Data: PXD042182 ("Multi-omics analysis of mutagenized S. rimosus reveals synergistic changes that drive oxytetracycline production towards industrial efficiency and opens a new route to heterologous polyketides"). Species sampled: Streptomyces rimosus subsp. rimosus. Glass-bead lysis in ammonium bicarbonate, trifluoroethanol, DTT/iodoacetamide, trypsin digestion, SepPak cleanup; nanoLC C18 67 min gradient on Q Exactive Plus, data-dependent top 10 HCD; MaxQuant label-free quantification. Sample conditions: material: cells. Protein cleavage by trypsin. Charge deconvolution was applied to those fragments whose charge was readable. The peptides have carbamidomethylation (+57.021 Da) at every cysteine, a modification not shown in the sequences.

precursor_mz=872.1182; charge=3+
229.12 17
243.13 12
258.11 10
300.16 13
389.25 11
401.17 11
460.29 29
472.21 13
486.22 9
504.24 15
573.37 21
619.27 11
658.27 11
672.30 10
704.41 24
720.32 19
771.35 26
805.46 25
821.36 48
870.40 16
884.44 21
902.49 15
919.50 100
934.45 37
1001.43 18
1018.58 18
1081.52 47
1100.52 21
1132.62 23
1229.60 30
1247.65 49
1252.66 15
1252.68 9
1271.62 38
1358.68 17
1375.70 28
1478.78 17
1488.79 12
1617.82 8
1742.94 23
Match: IDVDAAGEILELQDNVNTMIATLR, probability 99%
PTMs: none; Calculated monoisotopic mass: 2613.3320 Da; Error: +0.3 ppm; Share of listed intensity explained: 56%; Cleavages seen: 15 of 23; Species: Streptomyces rimosus; Neutral mass: 2613.333 Da; Residues the ladder does not order: I1-D2, V3-E8, T22-R24
Peak assignments: 919.50 -> y8, 1247.65 -> y11, 460.29 -> y4, 1375.70 -> y12, 771.35 -> b8, 805.46 -> y7, 704.41 -> y6, 1132.62 -> y10, 573.37 -> y5, 884.44 -> b9, 1018.58 -> y9, 1358.68 -> y12-NH3, 229.12 -> b2, 902.49 -> y8-NH3, 300.16 -> int GEI, 243.13 -> int EI, 1488.79 -> y13, 401.17 -> int DVDA, 389.25 -> y3, 258.11 -> int DAA, 486.22 -> int ELQD, 1617.82 -> y14